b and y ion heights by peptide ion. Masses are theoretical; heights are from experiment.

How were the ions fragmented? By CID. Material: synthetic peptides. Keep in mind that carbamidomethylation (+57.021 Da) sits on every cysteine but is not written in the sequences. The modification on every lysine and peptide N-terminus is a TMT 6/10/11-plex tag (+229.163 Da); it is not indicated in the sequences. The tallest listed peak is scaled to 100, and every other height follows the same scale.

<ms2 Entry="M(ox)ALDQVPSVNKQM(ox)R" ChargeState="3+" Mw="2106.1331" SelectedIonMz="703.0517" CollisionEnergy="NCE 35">
<mz_array>561.327 602.837 652.371 676.354 716.401 804.412 830.456 865.975 903.481 967.018 1204.667</mz_array>
<intensity_array>5 20 10 100 20 10 5 10 15 5 10</intensity_array>
<ann>"b3" "y8++" "y9++" "b4" "y10++" "b5" "y12++" "y13++" "b6" "b13++" "y8"</ann>
</ms2>

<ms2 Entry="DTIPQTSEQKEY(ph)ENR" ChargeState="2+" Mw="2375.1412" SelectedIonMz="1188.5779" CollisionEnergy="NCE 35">
<mz_array>345.197 418.204 446.245 559.329 656.382 661.234 784.440 790.277 793.943 796.861 858.464 860.891 885.488 909.417 965.959 972.520 979.979 1016.483 1044.501 1101.562 1147.535 1229.621 1275.593 1404.636 1491.668 1586.879 1592.715 1715.922 1720.774 1817.827 1930.911</mz_array>
<intensity_array>7 9 18 50 2 7 9 3 2 2 3 27 6 28 6 6 2 100 5 26 13 5 3 1 6 6 6 8 15 54 2</intensity_array>
<ann>"b1" "y3" "b2" "b3" "b4" "y4" "b5" "y5" "b10++" "y10++" "b11++" "y11++" "b6" "y12++" "y13++" "b7" "b12++" "y14++" "b13++" "b8" "y6" "b9" "y7" "y8" "y9" "b10" "y10" "b11" "y11" "y12" "y13"</ann>
</ms2>

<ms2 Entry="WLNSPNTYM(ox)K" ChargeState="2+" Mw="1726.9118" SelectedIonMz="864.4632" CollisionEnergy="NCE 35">
<mz_array>376.276 416.250 499.763 523.311 529.334 543.279 600.300 643.377 656.842 686.374 730.409 787.422 827.461 901.465 941.504 998.518 1042.552 1085.550 1199.593 1205.615 1312.677 1352.651</mz_array>
<intensity_array>86 100 7 24 66 7 24 79 14 55 100 31 7 7 10 72 21 48 48 21 55 17</intensity_array>
<ann>"y1" "b1" "y6++" "y2" "b2" "y7++" "y8++" "b3" "y9++" "y3" "b4" "y4" "b5" "y5" "b6" "y6" "b7" "y7" "y8" "b8" "y9" "b9"</ann>
</ms2>